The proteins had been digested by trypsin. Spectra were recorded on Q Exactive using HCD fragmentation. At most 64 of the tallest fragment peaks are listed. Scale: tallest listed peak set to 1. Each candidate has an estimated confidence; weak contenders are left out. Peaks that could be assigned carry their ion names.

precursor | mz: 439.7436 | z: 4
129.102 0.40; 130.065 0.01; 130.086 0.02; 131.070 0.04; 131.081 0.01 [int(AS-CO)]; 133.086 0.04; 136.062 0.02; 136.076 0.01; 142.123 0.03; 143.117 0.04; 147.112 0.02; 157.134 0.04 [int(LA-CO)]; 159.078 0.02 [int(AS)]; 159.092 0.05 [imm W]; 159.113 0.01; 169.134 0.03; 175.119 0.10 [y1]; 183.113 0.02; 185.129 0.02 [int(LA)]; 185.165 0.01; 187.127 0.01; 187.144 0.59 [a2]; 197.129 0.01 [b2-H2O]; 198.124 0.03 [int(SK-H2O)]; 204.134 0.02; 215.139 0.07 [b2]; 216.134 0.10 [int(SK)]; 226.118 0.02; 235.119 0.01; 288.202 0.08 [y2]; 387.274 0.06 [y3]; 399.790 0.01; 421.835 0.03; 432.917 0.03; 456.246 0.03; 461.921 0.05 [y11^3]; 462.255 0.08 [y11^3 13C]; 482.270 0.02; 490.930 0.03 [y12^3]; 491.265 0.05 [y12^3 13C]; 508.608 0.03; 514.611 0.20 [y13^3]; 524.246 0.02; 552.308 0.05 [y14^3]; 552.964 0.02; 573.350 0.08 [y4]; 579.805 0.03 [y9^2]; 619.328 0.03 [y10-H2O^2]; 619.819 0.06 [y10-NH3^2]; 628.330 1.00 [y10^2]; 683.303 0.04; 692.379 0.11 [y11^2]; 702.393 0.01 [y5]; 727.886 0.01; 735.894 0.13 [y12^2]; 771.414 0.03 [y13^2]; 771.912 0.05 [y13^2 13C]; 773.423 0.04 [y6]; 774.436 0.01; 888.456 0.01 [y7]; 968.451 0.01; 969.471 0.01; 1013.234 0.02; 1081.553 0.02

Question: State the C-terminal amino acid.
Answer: It is arginine (R).

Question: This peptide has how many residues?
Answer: 15 residues in total.

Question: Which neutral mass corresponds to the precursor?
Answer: Using (m/z − 1.00728) × 4, the mass is 1754.945 Da.

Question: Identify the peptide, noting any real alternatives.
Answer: TLASKPNRDAEWVLR
Assignment confidence: confident